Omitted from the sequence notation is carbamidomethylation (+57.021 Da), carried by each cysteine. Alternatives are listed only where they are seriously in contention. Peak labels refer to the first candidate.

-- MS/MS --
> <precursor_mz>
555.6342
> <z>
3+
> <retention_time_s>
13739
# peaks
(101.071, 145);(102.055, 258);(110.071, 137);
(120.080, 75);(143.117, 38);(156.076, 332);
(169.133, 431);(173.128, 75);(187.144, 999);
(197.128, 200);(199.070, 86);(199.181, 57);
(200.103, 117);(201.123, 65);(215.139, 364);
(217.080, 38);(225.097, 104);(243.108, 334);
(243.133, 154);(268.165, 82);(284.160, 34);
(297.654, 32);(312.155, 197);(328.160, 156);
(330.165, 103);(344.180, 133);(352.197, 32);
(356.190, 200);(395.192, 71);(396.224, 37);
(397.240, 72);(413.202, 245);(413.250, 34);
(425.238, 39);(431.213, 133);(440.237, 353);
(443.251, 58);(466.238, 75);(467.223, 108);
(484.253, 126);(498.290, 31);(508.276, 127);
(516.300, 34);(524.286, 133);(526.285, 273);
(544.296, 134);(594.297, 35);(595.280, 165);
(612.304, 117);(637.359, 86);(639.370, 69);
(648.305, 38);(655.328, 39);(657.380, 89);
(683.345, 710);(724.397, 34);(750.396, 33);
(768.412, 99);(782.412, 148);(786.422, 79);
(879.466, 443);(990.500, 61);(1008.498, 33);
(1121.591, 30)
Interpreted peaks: 156.076 -> y(1) +H, 243.108 -> y(2) +S, 356.190 -> y(3) +I, 484.253 -> y(4) +Q, 612.304 -> y(5) +Q, 683.345 -> y(6) +A, 782.412 -> y(7) +V, 879.466 -> y(8) +P, 440.237 -> y(8)^2, 1008.498 -> y(9) +E, 1121.591 -> y(10) +L, 215.139 -> b(2) +TI, 344.180 -> b(3) +E, 431.213 -> b(4) +S, 544.296 -> b(5) +I, 657.380 -> b(6) +L, 786.422 -> b(7) +E, 225.097 -> y(2)-H2O, 466.238 -> y(4)-H2O, 467.223 -> y(4)-NH3, 594.297 -> y(5)-H2O, 595.280 -> y(5)-NH3, 297.654 -> y(5)-H2O^2, 990.500 -> y(9)-H2O, 197.128 -> b(2)-H2O, 413.202 -> b(4)-H2O, 526.285 -> b(5)-H2O, 639.370 -> b(6)-H2O, 768.412 -> b(7)-H2O, 187.144 -> a(2), 516.300 -> a(5), 173.128 -> int SI-CO, 199.070 -> int ES-H2O, 200.103 -> int AQ, 201.123 -> int SI, 217.080 -> int ES, 243.133 -> int IE, 268.165 -> int PVA, 312.155 -> int IES-H2O, 328.160 -> int AQQ, 330.165 -> int IES, 396.224 -> int PVAQ, 443.251 -> int IESI, 101.071 -> Q immonium, 102.055 -> E immonium, 110.071 -> H immonium
Interpretation: TIESILEPVAQQISH (confident)
Modified residues: none
Chemical formula: C73H121N19O25
Calculated mass: 1663.8781 Da
Mass error: +1.6 ppm
Share of listed intensity explained: 85%
Source protein: Vinculin (VCL, P18206)
Residues: 8-22
Order not shown by the fragments: T1-I2

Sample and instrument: Taxonomy: Homo sapiens. Sample details: fraction: 01. The experiment used HCD for fragmentation.